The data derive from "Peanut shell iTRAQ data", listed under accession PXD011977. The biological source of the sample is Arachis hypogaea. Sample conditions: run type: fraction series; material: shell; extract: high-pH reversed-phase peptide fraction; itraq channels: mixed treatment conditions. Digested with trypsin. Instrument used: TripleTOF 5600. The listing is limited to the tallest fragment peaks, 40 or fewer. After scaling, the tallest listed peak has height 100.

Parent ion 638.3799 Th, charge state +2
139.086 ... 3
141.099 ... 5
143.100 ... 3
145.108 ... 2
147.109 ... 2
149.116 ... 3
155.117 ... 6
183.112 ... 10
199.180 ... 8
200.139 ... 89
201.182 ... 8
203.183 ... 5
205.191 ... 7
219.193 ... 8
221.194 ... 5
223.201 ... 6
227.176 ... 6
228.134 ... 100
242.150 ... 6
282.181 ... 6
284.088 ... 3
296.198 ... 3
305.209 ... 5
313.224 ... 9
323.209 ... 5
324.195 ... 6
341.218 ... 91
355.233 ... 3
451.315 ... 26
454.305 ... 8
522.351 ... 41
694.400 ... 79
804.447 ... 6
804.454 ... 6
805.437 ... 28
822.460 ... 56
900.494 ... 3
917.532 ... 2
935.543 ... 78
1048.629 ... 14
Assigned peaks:
451.315: y1
522.351: y2
694.400: y4
822.460: y5
935.543: y6
1048.629: y7
228.134: b2
341.218: b3
454.305: b4
804.454: y5-H2O
805.437: y5-NH3
917.532: y6-H2O
323.209: b3-H2O
324.195: b3-NH3
200.139: a2
313.224: a3
199.180: int LI-CO
227.176: int LI
242.150: int LQ
355.233: int ILQ
305.209: tag ion
Proposed peptide: NLILQGDAK[iTRAQ8plex], probability 0.99
Elemental formula: C49[13C]7H98N15[15N]O17; Mass error: -3.8 ppm; Bond coverage: 6 of 8; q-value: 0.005; Neutral mass: 1274.745 Da; Order not fixed by the main ion series: N1-L2, G6-D7